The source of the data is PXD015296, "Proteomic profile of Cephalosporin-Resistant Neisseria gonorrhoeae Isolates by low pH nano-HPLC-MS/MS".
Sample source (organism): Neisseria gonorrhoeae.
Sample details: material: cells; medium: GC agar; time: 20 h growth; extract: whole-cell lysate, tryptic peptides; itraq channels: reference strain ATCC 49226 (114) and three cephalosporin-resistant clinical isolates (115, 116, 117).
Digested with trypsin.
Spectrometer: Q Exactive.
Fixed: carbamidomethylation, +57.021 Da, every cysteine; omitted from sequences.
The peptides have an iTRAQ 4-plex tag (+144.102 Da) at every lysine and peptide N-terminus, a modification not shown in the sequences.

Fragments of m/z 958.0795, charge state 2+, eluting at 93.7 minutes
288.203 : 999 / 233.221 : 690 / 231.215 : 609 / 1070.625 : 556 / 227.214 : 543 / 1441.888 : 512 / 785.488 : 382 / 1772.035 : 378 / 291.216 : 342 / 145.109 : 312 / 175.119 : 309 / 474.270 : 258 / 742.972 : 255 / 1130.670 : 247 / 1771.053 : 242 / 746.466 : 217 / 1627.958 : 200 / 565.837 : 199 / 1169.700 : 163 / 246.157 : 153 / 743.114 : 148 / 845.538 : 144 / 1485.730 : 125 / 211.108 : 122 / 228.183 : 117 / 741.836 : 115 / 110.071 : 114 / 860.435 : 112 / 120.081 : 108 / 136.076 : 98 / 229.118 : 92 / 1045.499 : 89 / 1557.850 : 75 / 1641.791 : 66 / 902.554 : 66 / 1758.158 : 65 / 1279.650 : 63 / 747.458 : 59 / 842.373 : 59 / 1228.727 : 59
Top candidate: TIDKVGIDVVLADLR
Assignment confidence: 99%
Molecular formula: C80[13C]6H151N21[15N]2O25; Monoisotopic mass: 1914.1393 Da; Bonds covered: 9 of 14; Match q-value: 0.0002; Protein: Large ribosomal subunit protein bL28 (rpmB, Q5F682); Residues: 58-72; Species: Neisseria gonorrhoeae; Precursor neutral mass: 1914.144 Da
Peak annotations: cleaved tag 145.11 | y1+ 175.12 | internal-ID 229.12 | b1+ 246.16 | y2+ 288.20 | b3+ 474.27 | b8++ 565.84 | b4+ 746.47 | y7+ 785.49 | b5+ 845.54 | b6+ 902.55 | y10+ 1070.63 | b8+ 1130.67 | y11+ 1169.70 | b11+ 1441.89 | b13+ 1627.96